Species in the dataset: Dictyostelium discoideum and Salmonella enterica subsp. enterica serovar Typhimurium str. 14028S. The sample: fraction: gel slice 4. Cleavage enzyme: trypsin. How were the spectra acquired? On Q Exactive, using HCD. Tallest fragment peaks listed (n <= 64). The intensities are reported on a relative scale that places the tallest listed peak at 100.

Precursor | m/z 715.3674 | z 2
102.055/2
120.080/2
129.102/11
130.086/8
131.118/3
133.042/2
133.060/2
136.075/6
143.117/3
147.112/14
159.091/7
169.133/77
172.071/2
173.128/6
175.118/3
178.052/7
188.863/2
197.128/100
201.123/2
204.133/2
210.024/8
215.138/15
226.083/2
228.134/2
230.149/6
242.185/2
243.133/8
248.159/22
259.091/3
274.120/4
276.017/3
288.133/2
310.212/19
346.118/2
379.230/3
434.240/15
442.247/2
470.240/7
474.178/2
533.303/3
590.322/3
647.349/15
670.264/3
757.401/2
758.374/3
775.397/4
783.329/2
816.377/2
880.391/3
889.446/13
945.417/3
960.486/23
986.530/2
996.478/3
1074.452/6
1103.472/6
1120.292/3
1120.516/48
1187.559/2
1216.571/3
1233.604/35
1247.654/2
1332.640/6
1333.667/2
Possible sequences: {"PVIC[+57.0215]ANQGGVWTK": "99%"}
Mods: carbamidomethylation on C4
Molecular formula: C63H100N18O18S
Monoisotopic mass: 1428.7184 Da
Mass error: +1.3 ppm
Matched intensity: 78%
Protein match: Protein DD3-3 (DD3-3, Q58A42)
Neutral mass: 1428.720 Da
Peak annotations: 129.102 (y1-H2O) | 130.086 (y1-NH3) | 133.042 (Imm-C(cam)) | 147.112 (y1) | 159.091 (Imm-W) | 169.133 (a2) | 197.128 (b2) | 230.149 (y2-H2O) | 248.159 (y2) | 274.120 (int(IC[+57.0215])) | 288.133 (int(WT)) | 310.212 (b3) | 346.118 (int(C[+57.0215]AN)) | 434.240 (y3) | 442.247 (a4) | 470.240 (b4) | 474.178 (int(C[+57.0215]ANQ)) | 533.303 (y4) | 590.322 (y5) | 647.349 (y6) | 757.401 (y7-H2O) | 758.374 (y7-NH3) | 775.397 (y7) | 880.391 (b9-NH3) | 889.446 (y8) | 960.486 (y9) | 996.478 (b10) | 1120.516 (y10) | 1216.571 (y11-NH3) | 1233.604 (y11)